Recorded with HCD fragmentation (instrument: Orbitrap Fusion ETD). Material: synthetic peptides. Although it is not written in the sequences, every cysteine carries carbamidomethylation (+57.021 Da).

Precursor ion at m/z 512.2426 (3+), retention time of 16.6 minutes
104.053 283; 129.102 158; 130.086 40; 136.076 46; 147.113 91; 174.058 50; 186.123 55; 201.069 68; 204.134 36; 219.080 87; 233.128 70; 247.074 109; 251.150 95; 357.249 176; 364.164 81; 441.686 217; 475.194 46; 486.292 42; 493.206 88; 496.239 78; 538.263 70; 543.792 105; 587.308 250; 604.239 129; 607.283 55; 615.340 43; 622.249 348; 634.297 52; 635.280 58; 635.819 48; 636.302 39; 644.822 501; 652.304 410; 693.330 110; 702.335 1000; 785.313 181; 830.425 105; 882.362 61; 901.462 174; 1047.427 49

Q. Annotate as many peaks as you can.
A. 147.113 -> y1 +K, 357.249 -> y3 +PL, 486.292 -> y4 +E, 615.340 -> y5 +E, 830.425 -> y7 +SQ, 901.462 -> y8 +A, 543.792 -> y10(2+) +GK, 587.308 -> y11(2+) +S, 644.822 -> y12(2+) +D, 702.335 -> y13(2+) +D, 247.074 -> b2 +MD, 129.102 -> y1-H2O, 130.086 -> y1-NH3, 635.819 -> y12-H2O(2+), 693.330 -> y13-H2O(2+), 219.080 -> a2, 186.123 -> internal GK, 104.053 -> imm. M

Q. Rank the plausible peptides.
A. MDDSGKASQEEPLK
Certainty: 99%